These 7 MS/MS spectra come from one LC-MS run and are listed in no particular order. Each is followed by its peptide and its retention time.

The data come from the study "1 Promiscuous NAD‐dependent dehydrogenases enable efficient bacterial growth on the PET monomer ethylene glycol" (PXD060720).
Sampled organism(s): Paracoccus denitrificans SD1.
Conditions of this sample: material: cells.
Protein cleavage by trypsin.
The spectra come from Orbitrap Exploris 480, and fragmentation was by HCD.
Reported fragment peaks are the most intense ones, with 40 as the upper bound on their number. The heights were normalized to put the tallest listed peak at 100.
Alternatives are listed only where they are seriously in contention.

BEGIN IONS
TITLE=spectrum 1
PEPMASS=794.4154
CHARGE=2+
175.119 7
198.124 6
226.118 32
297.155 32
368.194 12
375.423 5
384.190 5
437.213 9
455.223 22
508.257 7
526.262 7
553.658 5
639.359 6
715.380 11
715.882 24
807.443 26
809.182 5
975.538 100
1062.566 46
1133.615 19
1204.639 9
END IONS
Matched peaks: 175.119 y1; 639.359 y6; 807.443 y8; 975.538 y10; 1062.566 y11; 1133.615 y12; 1204.639 y13; 715.380 y15^2; 384.190 b4; 455.223 b5; 526.262 b6; 437.213 b5-H2O; 508.257 b6-H2O; 198.124 PQ-CO internal; 226.118 PQ internal; 297.155 APQ internal; 368.194 APQA internal
Sequences that fit:
1. SAPQAASPAPAPAQAPR	99%
Eluted at 21.3 min

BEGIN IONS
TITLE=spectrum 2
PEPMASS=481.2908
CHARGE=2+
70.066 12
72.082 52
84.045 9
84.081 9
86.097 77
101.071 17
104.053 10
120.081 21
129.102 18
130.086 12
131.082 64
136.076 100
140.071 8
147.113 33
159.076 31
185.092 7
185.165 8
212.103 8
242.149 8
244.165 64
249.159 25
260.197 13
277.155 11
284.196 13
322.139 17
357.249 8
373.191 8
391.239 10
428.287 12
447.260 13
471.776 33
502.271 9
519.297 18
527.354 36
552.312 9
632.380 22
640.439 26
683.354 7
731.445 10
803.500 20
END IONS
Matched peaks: 147.113 y1; 244.165 y2; 357.249 y3; 428.287 y4; 527.354 y5; 640.439 y6; 803.500 y7; 159.076 b2; 322.139 b3; 129.102 y1-H2O; 130.086 y1-NH3; 131.082 a2; 249.159 YI-CO internal; 277.155 YI internal; 284.196 IVA internal; 447.260 AYIV internal; 70.066 imm P; 72.082 imm V; 84.081 imm K-NH3; 86.097 imm L/I; 136.076 imm Y
Sequences that fit:
1. SAYIVALPK	99%
Eluted at 52.9 min

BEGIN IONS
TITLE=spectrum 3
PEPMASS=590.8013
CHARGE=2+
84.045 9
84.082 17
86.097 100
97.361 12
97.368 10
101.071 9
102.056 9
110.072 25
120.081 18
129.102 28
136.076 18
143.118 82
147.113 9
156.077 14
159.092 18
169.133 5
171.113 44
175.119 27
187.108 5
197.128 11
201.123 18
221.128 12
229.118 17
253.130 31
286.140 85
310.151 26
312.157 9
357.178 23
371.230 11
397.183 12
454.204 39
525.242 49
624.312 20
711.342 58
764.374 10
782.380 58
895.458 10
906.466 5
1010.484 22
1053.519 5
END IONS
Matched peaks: 156.077 y1; 253.130 y2; 310.151 y3; 397.183 y4; 454.204 y5; 525.242 y6; 624.312 y7; 711.342 y8; 782.380 y9; 895.458 y10; 1010.484 y11; 171.113 b2; 286.140 b3; 764.374 y9-H2O; 143.118 a2; 187.108 SV internal; 201.123 ID-CO internal; 229.118 ID internal; 371.230 LASV internal; 86.097 imm L/I; 110.072 imm H
Sequences that fit:
1. GIDLASVAGSGPH	99%
Eluted at 49.7 min

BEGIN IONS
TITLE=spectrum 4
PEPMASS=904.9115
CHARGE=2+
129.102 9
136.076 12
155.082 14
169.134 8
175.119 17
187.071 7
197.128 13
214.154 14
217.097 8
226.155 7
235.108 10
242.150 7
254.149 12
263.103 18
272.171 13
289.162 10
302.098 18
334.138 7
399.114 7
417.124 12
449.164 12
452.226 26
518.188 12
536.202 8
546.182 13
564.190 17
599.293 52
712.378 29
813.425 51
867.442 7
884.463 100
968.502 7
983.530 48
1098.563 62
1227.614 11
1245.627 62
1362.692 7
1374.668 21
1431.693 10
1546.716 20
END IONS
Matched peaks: 175.119 y1; 289.162 y2; 452.226 y3; 599.293 y4; 712.378 y5; 813.425 y6; 884.463 y7; 983.530 y8; 1098.563 y9; 1245.627 y10; 1374.668 y11; 1431.693 y12; 1546.716 y13; 263.103 b2; 564.190 b5; 867.442 y7-NH3; 1227.614 y10-H2O; 546.182 b5-H2O; 235.108 a2; 536.202 a5; 187.071 GE internal; 302.098 N[Deamidated]GE internal; 334.138 GEF internal; 417.124 DN[Deamidated]GE internal; 449.164 N[Deamidated]GEF internal; 136.076 imm Y
Sequences that fit:
1. FDN[Deamidated]GEFDVATLFYNR	99%
Eluted at 95.6 min

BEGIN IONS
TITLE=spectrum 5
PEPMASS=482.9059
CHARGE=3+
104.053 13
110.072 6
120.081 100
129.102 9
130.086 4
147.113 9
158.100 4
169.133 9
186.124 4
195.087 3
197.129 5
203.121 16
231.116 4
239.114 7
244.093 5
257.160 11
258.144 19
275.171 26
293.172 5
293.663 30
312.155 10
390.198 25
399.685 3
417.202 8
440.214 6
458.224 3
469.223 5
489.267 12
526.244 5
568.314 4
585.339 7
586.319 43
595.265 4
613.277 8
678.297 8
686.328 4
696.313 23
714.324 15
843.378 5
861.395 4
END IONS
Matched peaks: 147.113 y1; 275.171 y2; 390.198 y3; 489.267 y4; 586.319 y5; 293.663 y5^2; 231.116 b2; 469.223 b4; 526.244 b5; 613.277 b6; 714.324 b7; 861.395 b8; 129.102 y1-H2O; 130.086 y1-NH3; 257.160 y2-H2O; 258.144 y2-NH3; 595.265 b6-H2O; 696.313 b7-H2O; 843.378 b8-H2O; 203.121 a2; 686.328 a7; 169.133 PV-CO internal; 195.087 HG internal; 197.129 PV internal; 239.114 TH internal; 244.093 N[Deamidated]Q internal; 312.155 PVN[Deamidated] internal; 440.214 PVN[Deamidated]Q internal; 104.053 imm M; 110.072 imm H; 120.081 imm F
Sequences that fit:
1. MVTHGSTFPVN[Deamidated]QK	99%
Eluted at 25.7 min

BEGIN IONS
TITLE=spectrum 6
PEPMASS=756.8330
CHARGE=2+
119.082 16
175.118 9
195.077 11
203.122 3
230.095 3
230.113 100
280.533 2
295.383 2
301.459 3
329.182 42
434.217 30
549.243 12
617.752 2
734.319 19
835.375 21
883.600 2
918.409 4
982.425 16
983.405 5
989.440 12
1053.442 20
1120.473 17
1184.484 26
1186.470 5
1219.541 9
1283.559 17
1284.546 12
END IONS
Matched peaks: 175.118 y1; 434.217 y4; 549.243 y5; 734.319 y7; 835.375 y8; 1053.442 y10; 1184.484 y11; 1283.559 y12; 230.113 b2; 329.182 b3; 918.409 y9-CH4SO; 989.440 y10-CH4SO
Sequences that fit:
1. TQVMAM[Oxidation]TGQN[Deamidated]GAMR	99%
Eluted at 20.8 min

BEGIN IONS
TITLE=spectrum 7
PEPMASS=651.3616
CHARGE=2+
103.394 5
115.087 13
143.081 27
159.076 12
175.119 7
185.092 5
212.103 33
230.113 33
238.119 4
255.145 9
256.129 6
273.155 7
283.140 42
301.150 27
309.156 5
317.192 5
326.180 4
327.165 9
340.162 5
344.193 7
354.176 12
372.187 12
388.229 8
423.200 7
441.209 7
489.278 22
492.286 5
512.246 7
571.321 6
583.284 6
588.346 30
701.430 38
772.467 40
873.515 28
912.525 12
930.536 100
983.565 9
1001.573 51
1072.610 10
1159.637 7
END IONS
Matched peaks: 175.119 y1; 317.192 y3; 388.229 y4; 489.278 y5; 588.346 y6; 701.430 y7; 772.467 y8; 873.515 y9; 930.536 y10; 1001.573 y11; 1072.610 y12; 1159.637 y13; 143.081 b2; 230.113 b3; 301.150 b4; 372.187 b5; 571.321 y6-NH3; 912.525 y10-H2O; 983.565 y11-H2O; 492.286 y11-H2O^2; 212.103 b3-H2O; 283.140 b4-H2O; 354.176 b5-H2O; 512.246 b7-H2O; 583.284 b8-H2O; 115.087 a2; 273.155 a4; 344.193 a5; 159.076 AS internal
Sequences that fit:
1. AASAAGTALVTAAAR	99%
Eluted at 37.8 min